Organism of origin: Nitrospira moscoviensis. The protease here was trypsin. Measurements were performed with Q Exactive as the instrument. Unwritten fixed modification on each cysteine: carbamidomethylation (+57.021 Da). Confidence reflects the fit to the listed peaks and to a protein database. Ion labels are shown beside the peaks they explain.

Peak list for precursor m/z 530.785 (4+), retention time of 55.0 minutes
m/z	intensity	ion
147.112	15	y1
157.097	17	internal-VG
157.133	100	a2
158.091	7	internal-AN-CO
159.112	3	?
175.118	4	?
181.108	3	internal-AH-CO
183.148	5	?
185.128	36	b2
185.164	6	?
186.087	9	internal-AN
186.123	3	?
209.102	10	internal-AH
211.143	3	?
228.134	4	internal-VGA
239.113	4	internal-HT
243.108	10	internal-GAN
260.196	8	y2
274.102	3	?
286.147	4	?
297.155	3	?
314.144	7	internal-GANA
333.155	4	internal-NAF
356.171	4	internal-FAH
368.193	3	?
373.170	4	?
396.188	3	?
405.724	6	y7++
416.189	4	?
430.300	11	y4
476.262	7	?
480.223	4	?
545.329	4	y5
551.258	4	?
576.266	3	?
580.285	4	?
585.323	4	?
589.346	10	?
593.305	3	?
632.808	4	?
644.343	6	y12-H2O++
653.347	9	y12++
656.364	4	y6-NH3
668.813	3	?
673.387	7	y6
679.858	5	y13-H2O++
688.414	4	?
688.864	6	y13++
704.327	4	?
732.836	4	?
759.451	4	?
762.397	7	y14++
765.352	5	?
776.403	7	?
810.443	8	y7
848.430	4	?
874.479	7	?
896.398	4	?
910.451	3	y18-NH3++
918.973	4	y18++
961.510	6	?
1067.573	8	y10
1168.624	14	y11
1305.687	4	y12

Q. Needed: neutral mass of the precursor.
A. With 1.00728 as the proton mass, (m/z − 1.00728) × 4 = 2119.111 Da.

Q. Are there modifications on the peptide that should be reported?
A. No, there is none to report.

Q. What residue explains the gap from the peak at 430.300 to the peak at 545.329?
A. gap=115.029; residue=aspartate (D); residue mass=115.027

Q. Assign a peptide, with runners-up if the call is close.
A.
- AIVGANAFAHTSGIHQDGLLK - 99%